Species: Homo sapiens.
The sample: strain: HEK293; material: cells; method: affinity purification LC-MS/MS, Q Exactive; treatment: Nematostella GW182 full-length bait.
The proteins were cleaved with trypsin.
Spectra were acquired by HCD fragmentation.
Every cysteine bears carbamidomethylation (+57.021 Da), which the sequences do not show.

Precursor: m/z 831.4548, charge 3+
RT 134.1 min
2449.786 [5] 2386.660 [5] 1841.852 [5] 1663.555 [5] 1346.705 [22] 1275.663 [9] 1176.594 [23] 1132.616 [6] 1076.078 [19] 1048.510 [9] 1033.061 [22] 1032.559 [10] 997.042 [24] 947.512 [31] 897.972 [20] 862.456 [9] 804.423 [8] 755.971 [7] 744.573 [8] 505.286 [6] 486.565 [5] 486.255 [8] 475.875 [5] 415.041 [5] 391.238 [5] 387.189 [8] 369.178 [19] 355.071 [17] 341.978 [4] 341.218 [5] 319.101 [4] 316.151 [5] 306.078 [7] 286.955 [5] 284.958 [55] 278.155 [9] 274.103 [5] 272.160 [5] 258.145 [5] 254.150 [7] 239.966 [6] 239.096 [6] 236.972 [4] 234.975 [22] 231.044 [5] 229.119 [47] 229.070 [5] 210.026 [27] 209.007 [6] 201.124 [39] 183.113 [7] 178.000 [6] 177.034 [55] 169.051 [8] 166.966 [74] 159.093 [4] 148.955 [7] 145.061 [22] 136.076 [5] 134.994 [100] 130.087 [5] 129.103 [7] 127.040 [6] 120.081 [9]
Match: IDISAVVAYTIAVKEDGELNLMK (confidence 0.99)
Modifications: none
Calculated mass: 2491.3244 Da
Explained intensity: 40%
Backbone bonds with an ion: 15 of 22
Organism: Homo sapiens
Stretches of unproven order: I1-D2, Y9-I11, E15-D16, G17-L19, M22-K23
Peak labels:
2449.786 [5] [unknown] 2386.660 [5] [unknown] 1841.852 [5] [unknown] 1663.555 [5] [unknown] 1346.705 [22] [y12] 1275.663 [9] [y11] 1176.594 [23] [y10] 1132.616 [6] [y21(2+)] 1076.078 [19] [y20(2+)] 1048.510 [9] [y9] 1033.061 [22] [y19(2+)+i] 1032.559 [10] [y19(2+)] 997.042 [24] [y18(2+)] 947.512 [31] [y17(2+)] 897.972 [20] [y16(2+)] 862.456 [9] [y15(2+)] 804.423 [8] [y7] 755.971 [7] [unknown] 744.573 [8] [unknown] 505.286 [6] [y4] 486.565 [5] [unknown] 486.255 [8] [unknown] 475.875 [5] [unknown] 415.041 [5] [unknown] 391.238 [5] [y3] 387.189 [8] [int. DISA] 369.178 [19] [unknown] 355.071 [17] [unknown] 341.978 [4] [unknown] 341.218 [5] [int. LNL] 319.101 [4] [unknown] 316.151 [5] [int. DIS] 306.078 [7] [unknown] 286.955 [5] [unknown] 284.958 [55] [unknown] 278.155 [9] [y2] 274.103 [5] [unknown] 272.160 [5] [int. ISA] 258.145 [5] [int. SAV] 254.150 [7] [int. ISA-18] 239.966 [6] [unknown] 239.096 [6] [unknown] 236.972 [4] [unknown] 234.975 [22] [unknown] 231.044 [5] [unknown] 229.119 [47] [b2] 229.070 [5] [unknown] 210.026 [27] [unknown] 209.007 [6] [unknown] 201.124 [39] [a2] 183.113 [7] [unknown] 178.000 [6] [unknown] 177.034 [55] [unknown] 169.051 [8] [unknown] 166.966 [74] [unknown] 159.093 [4] [unknown] 148.955 [7] [unknown] 145.061 [22] [unknown] 136.076 [5] [immonium Y] 134.994 [100] [unknown] 130.087 [5] [y1-17] 129.103 [7] [y1-18] 127.040 [6] [unknown] 120.081 [9] [unknown]